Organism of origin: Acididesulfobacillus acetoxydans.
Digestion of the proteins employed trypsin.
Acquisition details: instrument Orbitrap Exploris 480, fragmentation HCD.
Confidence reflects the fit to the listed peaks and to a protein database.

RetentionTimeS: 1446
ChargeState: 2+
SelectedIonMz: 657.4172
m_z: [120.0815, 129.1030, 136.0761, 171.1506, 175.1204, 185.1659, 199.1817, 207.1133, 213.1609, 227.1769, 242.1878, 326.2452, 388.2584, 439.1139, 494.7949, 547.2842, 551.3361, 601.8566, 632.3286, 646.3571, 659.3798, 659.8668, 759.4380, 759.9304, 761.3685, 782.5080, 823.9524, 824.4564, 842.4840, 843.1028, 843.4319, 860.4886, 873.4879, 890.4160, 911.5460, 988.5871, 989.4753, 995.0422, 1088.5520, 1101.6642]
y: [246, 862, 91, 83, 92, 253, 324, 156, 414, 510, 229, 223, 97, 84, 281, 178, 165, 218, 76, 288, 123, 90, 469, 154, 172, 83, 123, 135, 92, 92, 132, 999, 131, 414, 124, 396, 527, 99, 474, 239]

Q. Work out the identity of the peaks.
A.
y1+	175.1204
a2+	185.1659
b2+	213.1609
int(LK)	242.1878
b3+	326.2452
y9++	494.7949
y5+	547.2842
y10++	551.3361
y6+	646.3571
y7+	759.4380
y8-H2O+	842.4840
y8+	860.4886
y9+	988.5871
y10+	1101.6642

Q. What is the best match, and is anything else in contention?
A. VLLKTLVTEAAR (prob. 99%)
Likely co-fragmented peptide: LLVVEEEDGLAK (2+, m/z 657.87): b2+ 227.1769, y4+ 388.2584, y6+ 632.3286, y7+ 761.3685, y8+ 890.4160, y10+ 1088.5520